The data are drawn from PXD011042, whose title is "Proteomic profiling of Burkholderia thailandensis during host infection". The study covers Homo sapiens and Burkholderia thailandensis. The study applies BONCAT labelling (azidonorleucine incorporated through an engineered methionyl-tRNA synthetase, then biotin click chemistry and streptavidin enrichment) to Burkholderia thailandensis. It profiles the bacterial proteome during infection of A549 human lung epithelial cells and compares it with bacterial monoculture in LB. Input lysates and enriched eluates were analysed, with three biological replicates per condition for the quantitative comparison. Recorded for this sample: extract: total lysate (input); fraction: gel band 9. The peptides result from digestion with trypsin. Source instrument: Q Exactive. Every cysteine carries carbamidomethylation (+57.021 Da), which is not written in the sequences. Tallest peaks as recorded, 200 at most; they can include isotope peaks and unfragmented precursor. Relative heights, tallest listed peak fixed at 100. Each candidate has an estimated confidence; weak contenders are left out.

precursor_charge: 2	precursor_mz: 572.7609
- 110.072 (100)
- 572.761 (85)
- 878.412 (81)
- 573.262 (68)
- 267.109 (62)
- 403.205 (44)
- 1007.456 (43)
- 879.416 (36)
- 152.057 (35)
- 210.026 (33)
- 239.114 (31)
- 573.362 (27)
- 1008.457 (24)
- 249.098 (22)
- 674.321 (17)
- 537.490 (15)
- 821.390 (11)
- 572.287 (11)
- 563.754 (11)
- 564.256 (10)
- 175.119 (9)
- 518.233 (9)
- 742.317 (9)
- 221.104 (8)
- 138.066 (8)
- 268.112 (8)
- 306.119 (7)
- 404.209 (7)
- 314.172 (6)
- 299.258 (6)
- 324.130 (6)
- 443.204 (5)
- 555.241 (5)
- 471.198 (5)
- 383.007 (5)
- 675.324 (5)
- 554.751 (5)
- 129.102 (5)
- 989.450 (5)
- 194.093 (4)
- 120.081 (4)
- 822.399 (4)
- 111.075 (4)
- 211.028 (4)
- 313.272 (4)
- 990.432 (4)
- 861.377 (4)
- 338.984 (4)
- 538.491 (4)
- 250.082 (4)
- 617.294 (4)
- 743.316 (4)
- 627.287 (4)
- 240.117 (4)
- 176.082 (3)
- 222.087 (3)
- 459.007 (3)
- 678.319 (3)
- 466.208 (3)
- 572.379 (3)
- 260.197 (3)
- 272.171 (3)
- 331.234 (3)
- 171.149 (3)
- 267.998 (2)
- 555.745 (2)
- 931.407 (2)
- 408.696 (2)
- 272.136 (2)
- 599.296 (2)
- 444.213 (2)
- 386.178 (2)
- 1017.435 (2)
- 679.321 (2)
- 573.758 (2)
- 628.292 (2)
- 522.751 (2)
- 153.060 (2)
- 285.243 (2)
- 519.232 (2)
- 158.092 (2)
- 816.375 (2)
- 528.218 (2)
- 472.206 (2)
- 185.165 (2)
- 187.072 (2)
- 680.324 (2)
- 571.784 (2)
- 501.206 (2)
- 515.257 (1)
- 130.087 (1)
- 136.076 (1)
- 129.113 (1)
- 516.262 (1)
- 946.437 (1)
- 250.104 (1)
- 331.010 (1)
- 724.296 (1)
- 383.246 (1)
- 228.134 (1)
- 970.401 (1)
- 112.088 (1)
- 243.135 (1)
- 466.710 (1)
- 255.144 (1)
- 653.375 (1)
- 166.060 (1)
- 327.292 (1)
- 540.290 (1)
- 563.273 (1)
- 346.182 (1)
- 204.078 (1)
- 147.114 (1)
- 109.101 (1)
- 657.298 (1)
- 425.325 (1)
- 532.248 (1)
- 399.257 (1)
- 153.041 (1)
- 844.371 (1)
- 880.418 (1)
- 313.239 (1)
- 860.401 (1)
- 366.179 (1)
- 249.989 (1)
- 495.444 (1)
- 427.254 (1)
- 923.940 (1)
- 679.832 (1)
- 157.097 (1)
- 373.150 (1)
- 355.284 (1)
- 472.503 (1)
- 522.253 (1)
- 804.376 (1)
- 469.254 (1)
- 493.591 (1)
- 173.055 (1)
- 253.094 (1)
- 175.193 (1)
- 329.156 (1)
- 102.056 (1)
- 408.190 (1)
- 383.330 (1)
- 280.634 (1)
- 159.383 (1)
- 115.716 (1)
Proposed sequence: HEGFGVDGGNR (confidence 99%)
Modifications: none; Matched intensity: 72%; Backbone bonds with an ion: 9 of 10; Source protein: Phosphatidylethanolamine-binding family protein (C7S16_2486, A0AAW9D5Q2); Protein positions: 25-35; Neutral mass: 1143.507 Da; Order taken from the database: G9-N10
Fragment matches: 175.119 is y1; 346.182 is y3; 403.205 is y4; 518.233 is y5; 617.294 is y6; 674.321 is y7; 821.390 is y8; 878.412 is y9; 1007.456 is y10; 267.109 is b2; 324.130 is b3; 471.198 is b4; 528.218 is b5; 627.287 is b6; 742.317 is b7; 970.401 is b10; 158.092 is y1-NH3; 272.136 is y2-NH3; 329.156 is y3-NH3; 386.178 is y4-NH3; 501.206 is y5-NH3; 657.298 is y7-NH3; 860.401 is y9-H2O; 861.377 is y9-NH3; 989.450 is y10-H2O; 990.432 is y10-NH3; 249.098 is b2-H2O; 306.119 is b3-H2O; 239.114 is a2; 443.204 is a4; 599.296 is a6; 563.754 is parent-H2O(2+); 572.761 is parent(2+); 129.102 is internal GV-CO; 157.097 is internal GV; 173.055 is internal DG; 187.072 is internal EG; 102.056 is imm E; 110.072 is imm H; 112.088 is imm R-NH3; 120.081 is imm F; 129.113 is imm R; 111.075 is imm H iso1; 240.117 is a2 iso1; 250.104 is b2-H2O iso1; 268.112 is b2 iso1; 404.209 is y4 iso1; 472.206 is b4 iso1; 519.232 is y5 iso1; 564.256 is parent-H2O(2+) iso1; 573.262 is parent(2+) iso1; 628.292 is b6 iso1; 675.324 is y7 iso1; 743.316 is b7 iso1; 822.399 is y8 iso1; 879.416 is y9 iso1; 880.418 is y9 iso2; 1008.457 is y10 iso1